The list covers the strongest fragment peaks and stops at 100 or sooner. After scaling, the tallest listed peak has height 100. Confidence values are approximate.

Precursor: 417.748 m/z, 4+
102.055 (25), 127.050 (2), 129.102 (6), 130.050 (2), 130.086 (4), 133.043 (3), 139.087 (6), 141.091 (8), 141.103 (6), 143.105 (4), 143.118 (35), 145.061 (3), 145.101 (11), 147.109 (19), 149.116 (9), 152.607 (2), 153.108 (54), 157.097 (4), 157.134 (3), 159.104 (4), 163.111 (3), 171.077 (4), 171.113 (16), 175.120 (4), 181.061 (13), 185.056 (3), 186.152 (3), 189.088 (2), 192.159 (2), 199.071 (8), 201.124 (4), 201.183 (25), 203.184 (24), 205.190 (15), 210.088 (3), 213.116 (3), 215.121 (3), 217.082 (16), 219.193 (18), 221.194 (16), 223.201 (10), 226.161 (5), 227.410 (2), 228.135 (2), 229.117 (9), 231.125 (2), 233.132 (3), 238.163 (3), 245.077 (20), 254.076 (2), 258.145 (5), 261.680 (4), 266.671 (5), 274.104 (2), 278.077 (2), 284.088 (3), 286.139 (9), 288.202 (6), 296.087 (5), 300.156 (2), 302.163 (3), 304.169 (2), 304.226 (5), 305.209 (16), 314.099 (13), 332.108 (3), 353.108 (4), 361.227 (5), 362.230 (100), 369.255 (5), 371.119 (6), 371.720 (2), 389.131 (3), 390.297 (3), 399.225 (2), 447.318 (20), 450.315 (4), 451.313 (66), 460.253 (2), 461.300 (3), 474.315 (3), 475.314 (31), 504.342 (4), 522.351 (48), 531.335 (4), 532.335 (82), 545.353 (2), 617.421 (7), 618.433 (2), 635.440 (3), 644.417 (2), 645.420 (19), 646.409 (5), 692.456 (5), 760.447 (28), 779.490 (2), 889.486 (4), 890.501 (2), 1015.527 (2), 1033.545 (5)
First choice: [+304.2054]-GLGLDESGLAK[+304.2054]
Posterior probability: 99%
Alternatives: none
Modified residues: an iTRAQ 8-plex tag on the N-terminus and an iTRAQ 8-plex tag on K11 | Chemical formula: C59[13C]14H126N18[15N]2O23 | Explained intensity: 60% | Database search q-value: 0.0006 | Neutral mass: 1666.963 Da
Explained peaks: 451.313 = y1; 226.161 = y1²⁺; 522.351 = y2; 261.680 = y2²⁺; 635.440 = y3; 692.456 = y4; 779.490 = y5; 362.230 = b1; 475.314 = b2; 532.335 = b3; 645.420 = b4; 760.447 = b5; 889.486 = b6; 1033.545 = b8; 617.421 = y3-H2O; 1015.527 = b8-H2O; 447.318 = a2; 504.342 = a3; 127.050 = internal SG-H2O; 143.118 = internal LG-CO; 145.061 = internal SG; 171.113 = internal LG; 199.071 = internal ES-H2O; 201.124 = internal LD-CO; 217.082 = internal ES; 229.117 = internal LD; 245.077 = internal DE; 258.145 = internal SGL; 286.139 = internal GLD; 314.099 = internal DES-H2O; 332.108 = internal DES; 102.055 = imm. E; 305.209 = tag ion

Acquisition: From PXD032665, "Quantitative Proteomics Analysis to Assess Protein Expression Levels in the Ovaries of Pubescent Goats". The sample under study is from Capra hircus. Recorded for this sample: strain: Anhui white goat; material: ovary; itraq mix: prepubertal and pubertal ovaries. Cleavage enzyme: trypsin. The experiment used Q Exactive HF as its mass spectrometer.